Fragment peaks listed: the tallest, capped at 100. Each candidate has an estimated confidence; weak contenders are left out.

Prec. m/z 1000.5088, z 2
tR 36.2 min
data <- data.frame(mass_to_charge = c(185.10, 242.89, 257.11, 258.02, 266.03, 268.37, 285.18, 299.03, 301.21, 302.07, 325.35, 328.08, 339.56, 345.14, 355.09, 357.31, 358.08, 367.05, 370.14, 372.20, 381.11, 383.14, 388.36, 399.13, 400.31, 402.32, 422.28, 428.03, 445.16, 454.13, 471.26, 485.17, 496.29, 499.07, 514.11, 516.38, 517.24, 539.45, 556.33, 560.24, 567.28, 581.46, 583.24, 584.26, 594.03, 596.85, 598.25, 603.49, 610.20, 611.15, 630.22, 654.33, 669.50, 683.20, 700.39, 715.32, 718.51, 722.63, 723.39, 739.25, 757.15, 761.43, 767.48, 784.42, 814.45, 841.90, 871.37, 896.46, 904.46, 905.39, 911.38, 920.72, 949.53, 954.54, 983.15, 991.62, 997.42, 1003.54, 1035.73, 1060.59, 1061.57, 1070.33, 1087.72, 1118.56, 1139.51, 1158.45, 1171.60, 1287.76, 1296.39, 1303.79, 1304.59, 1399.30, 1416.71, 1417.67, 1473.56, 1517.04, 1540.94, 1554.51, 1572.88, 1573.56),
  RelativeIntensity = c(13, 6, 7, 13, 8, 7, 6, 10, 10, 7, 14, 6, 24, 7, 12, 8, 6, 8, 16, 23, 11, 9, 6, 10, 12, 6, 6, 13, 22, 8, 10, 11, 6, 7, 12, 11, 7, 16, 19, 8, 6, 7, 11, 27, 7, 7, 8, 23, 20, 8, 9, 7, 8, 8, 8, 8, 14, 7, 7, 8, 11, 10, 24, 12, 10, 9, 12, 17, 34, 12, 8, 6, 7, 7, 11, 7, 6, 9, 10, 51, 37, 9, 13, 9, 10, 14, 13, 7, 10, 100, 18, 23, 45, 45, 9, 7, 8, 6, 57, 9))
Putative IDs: {"ALDQGVIDQGVWDSAGLQK": "very high"}
Monoisotopic mass: 1999.0011 Da | Mass error: +1.0 ppm | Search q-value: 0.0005 | Neutral mass: 1999.003 Da | Stretches of unproven order: A1-L2, D3-Q4, D8-Q9, L17-K19
Fragment annotation:
1303.79 y12
1572.88 y15
1060.59 y10
1417.67 y13 13C
1416.71 y13
1061.57 y10 13C
904.46 y8
584.26 b6
603.49 y6
445.16 y4
556.33 a6
370.14 y3-H2O
718.51 y7
428.03 b4
1171.60 y11-NH3
185.10 b2
905.39 y8 13C
784.42 a8
400.31 a4
485.17 b5
516.38 y5
1003.54 y9
669.50 a7
991.62 prec-H2O(2+)
257.11 y2-H2O
567.28 b6-NH3
997.42 b10
388.36 y3

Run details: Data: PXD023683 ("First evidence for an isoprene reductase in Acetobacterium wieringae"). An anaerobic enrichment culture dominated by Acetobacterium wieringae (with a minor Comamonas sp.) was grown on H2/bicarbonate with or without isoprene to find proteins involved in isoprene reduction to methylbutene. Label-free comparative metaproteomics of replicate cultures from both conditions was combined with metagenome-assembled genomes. Sample details: organism: enrichment culture (Acetobacterium wieringae and Comamonas sp.); material: cells; medium: H2/bicarbonate minimal medium; treatment: isoprene; time: 10 days. Protease for the digest: trypsin. Spectra were recorded on Orbitrap Fusion Lumos using HCD fragmentation. The fragment scans are low resolution (about ±0.5 m/z).